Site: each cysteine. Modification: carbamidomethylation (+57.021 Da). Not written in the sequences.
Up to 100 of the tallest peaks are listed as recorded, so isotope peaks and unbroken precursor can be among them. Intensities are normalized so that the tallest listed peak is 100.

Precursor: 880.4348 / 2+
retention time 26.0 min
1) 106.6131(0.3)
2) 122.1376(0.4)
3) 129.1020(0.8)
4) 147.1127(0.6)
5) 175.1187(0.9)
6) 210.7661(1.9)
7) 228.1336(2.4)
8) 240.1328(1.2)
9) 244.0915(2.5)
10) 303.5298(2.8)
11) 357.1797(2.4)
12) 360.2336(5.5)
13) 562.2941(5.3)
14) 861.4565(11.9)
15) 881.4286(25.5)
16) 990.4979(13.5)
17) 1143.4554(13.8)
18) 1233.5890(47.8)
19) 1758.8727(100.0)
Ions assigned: 175.1187 = y1; 228.1336 = b2; 244.0915 = internal-NE; 357.1797 = b3; 360.2336 = y3; 562.2941 = y5; 861.4565 = y7; 990.4979 = y8; 1233.5890 = y10
Match: LNEAVNEEWLSDKGR
Confidence: 99%
Modifications: none | Chemical formula: C75H118N22O27 | Calculated monoisotopic mass: 1758.8537 Da | Mass error: +0.8 ppm | Intensity explained: 39% | Measured neutral mass: 1758.855 Da

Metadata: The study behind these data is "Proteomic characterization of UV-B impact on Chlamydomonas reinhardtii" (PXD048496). The sample under study is from Chlamydomonas reinhardtii. Cells disrupted with glass beads; membrane-enriched pellet solubilized in SDS/Laemmli, stacked in NuPAGE gel, in-gel trypsin digestion; nanoLC-MS/MS on a C18 column with 120-min gradient, Q Exactive HF, label-free. Sample conditions: material: cells, membrane-enriched pellet; treatment: UV-B; time: 16 h; medium: High Salt Medium. Digestion of the proteins employed trypsin. Note that the instrument was Q Exactive HF.